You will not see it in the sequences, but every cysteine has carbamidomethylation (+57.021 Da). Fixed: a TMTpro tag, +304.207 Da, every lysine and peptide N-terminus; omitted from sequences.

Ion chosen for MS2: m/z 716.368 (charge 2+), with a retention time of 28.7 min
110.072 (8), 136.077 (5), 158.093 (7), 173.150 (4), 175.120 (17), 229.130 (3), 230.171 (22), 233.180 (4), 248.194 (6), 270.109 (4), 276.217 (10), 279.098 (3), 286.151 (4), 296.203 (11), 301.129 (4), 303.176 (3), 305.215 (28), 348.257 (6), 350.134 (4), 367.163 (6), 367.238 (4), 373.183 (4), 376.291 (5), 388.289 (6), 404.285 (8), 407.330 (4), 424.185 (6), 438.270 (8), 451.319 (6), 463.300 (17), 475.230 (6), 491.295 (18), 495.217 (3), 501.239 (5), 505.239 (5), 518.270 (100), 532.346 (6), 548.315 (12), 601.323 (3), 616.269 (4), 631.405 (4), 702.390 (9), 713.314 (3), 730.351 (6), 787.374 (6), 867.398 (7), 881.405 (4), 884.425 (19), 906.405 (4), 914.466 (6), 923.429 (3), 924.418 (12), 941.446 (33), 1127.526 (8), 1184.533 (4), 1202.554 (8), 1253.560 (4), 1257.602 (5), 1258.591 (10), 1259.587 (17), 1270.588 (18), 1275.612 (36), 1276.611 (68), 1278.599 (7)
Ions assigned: y1-NH3 at 158.09; y1 at 175.12; y2-NH3 at 229.13; internal GPD at 270.11; y3-NH3 at 286.15; y3 at 303.18; intact tag at 305.22; internal PGPD at 367.16; y4-NH3 at 373.18; internal PGPDG at 424.19; a1 at 463.30; b1 at 491.30; y6-NH3 at 501.24; y6 at 518.27; b2 at 548.32; y7-NH3 at 616.27; b4 at 702.39; y8 at 730.35; y9 at 787.37; y10-NH3 at 867.40; y10 at 884.43; b6 at 914.47; y11-H2O at 923.43; y11-NH3 at 924.42; y11 at 941.45
Peptide matches:
1) WGPGPDGASGAR (0.90)
Molecular formula: C56[13C]7H95N17[15N]2O19; Theoretical neutral mass: 1430.7227 Da; Backbone bonds with an ion: 7 of 11; Protein match: Immunoglobulin superfamily containing leucine-rich repeat protein 2 (Islr2, Q5RKR3); Protein positions: 509-520; Taxon: Mus musculus; Measured neutral mass: 1430.721 Da

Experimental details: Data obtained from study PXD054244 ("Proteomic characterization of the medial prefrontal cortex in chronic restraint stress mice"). The material is from Mus musculus. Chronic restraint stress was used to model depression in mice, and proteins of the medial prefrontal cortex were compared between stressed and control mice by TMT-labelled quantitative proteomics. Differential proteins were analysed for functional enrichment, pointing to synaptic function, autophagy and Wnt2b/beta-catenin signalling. Experimental condition: material: medial prefrontal cortex. The peptides result from digestion with trypsin. Mass spectrometer: Orbitrap Fusion Lumos.